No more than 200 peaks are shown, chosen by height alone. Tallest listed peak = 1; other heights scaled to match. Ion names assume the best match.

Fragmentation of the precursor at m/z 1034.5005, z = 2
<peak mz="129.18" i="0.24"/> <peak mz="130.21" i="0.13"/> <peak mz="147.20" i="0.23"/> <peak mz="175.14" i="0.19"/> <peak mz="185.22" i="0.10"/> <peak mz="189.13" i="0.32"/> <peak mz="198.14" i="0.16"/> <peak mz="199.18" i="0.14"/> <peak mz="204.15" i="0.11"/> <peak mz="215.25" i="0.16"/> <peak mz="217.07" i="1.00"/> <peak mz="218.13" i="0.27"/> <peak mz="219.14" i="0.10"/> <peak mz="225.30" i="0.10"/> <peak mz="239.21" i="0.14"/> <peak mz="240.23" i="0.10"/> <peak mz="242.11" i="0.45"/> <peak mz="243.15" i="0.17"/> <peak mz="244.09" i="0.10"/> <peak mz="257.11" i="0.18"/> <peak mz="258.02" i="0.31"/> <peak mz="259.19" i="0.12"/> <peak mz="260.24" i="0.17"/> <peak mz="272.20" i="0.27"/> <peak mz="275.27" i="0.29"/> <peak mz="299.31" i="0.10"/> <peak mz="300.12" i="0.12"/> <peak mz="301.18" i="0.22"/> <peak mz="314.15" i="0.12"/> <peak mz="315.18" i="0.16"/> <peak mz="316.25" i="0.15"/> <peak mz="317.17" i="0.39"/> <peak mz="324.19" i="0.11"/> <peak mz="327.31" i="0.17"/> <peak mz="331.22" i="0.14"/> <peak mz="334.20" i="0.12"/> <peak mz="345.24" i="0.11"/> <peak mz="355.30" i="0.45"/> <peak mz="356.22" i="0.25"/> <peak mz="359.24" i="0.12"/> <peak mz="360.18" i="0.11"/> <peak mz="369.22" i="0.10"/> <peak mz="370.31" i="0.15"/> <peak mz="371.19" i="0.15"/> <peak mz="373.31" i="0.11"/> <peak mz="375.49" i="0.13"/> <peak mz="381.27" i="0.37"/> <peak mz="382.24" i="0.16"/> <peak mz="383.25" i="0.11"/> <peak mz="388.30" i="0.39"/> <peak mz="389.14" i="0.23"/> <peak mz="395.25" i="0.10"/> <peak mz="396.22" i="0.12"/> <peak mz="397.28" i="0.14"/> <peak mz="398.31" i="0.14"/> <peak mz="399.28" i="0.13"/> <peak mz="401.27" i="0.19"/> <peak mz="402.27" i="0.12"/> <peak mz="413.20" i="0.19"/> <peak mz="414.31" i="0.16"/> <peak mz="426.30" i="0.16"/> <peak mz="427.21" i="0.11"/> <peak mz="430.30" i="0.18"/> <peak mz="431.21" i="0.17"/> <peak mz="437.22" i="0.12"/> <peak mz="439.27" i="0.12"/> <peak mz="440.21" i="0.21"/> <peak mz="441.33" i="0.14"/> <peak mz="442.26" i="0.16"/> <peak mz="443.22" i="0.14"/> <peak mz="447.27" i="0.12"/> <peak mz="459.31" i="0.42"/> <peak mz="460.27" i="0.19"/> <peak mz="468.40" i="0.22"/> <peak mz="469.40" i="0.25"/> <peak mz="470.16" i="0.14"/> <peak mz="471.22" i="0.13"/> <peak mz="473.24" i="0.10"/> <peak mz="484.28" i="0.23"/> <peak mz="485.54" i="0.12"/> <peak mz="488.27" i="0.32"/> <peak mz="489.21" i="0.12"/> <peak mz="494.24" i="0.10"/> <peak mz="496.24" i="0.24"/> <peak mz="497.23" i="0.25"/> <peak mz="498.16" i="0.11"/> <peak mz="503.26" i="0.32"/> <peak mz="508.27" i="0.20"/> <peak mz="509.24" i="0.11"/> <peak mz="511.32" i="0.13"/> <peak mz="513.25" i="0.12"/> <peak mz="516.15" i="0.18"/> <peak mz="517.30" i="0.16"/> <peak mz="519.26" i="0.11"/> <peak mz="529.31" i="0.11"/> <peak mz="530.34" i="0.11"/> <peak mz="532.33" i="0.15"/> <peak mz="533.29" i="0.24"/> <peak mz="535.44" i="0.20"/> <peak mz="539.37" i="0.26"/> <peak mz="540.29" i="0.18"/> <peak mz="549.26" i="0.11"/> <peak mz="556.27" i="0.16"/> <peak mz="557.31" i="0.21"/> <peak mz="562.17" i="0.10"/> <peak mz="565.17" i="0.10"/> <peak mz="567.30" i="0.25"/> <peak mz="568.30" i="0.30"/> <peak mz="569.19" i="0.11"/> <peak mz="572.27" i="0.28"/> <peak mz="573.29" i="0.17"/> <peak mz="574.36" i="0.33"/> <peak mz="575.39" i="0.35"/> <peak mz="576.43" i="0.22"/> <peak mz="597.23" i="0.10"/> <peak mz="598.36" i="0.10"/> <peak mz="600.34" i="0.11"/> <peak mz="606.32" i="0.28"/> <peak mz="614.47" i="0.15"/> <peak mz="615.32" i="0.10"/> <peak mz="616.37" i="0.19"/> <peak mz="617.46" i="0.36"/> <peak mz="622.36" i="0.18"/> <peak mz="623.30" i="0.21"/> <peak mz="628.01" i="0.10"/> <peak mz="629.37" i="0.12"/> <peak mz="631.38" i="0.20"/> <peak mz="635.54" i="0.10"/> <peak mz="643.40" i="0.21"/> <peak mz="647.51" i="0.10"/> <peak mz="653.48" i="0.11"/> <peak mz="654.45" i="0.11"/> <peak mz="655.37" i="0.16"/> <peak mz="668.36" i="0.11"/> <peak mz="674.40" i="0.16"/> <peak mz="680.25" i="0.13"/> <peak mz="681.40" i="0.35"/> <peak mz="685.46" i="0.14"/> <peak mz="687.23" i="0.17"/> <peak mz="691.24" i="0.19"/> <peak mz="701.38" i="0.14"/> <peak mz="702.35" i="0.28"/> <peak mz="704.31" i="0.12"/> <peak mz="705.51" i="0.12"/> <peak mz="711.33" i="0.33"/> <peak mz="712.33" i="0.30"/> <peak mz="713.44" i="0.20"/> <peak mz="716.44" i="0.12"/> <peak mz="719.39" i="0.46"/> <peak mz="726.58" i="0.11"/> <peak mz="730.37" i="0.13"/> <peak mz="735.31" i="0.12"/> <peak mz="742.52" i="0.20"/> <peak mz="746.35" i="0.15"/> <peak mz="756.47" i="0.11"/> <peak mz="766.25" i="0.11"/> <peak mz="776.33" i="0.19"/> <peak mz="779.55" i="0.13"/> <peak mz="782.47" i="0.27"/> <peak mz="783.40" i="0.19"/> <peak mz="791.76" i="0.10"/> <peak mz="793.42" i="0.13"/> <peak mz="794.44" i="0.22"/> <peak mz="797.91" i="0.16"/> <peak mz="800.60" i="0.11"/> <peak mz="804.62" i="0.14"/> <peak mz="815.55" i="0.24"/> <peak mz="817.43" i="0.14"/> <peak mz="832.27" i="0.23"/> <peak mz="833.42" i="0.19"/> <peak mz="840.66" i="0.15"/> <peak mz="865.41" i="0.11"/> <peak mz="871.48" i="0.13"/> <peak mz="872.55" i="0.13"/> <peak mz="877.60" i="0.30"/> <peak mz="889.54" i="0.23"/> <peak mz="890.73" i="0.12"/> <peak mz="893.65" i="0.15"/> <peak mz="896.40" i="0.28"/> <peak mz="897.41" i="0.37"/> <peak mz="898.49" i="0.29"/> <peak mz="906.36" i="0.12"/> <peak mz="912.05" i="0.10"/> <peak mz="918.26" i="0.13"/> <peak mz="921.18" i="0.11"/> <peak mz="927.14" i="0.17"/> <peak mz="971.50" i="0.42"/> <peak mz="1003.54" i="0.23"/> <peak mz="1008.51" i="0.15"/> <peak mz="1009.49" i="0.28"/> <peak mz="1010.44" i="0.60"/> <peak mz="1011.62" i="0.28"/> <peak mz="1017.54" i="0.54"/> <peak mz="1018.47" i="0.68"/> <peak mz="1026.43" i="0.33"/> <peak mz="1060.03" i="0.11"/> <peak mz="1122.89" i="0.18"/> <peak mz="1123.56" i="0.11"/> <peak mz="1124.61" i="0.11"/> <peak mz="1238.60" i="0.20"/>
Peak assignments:
ion	m/z
y1	147.20
y2	275.27
y3	388.30
y4	459.31
y5	574.36
y6	711.33
y7	782.47
y8	896.40
y9	1009.49
b2	217.07
b4	373.31
b5	488.27
b6	575.39
b7	704.31
b8	832.27
b17++	897.41
y1-H2O	129.18
y3-H2O	370.31
b4-H2O	355.30
a2	189.13
a4	345.24
y5-NH3 or b6-H2O	557.31
b5 isotope	489.21
Top hit: SEVGDSEQNILNAHDALQK
Conf.: firm, 99%
Competing matches: none in contention
Modified residues: none | Elemental formula: C85H138N26O34 | Calculated mass: 2066.9869 Da | Cleavages seen: 15 of 18 | Protein's organism: Salmonella phage | Precursor neutral mass: 2066.986 Da | Order taken from the database: S1-E2, V3-G4, N9-I10

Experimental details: Species: Salmonella phage SPN3US. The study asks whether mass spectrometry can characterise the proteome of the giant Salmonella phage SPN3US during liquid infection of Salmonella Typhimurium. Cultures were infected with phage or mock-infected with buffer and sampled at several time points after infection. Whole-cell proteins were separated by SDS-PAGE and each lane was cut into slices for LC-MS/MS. Sample conditions: material: cells; medium: M9CA medium with glucose. The proteins were cleaved with trypsin. Instrument for these spectra: Orbitrap Fusion Lumos. MS2 resolution: low (0.5 m/z tolerance).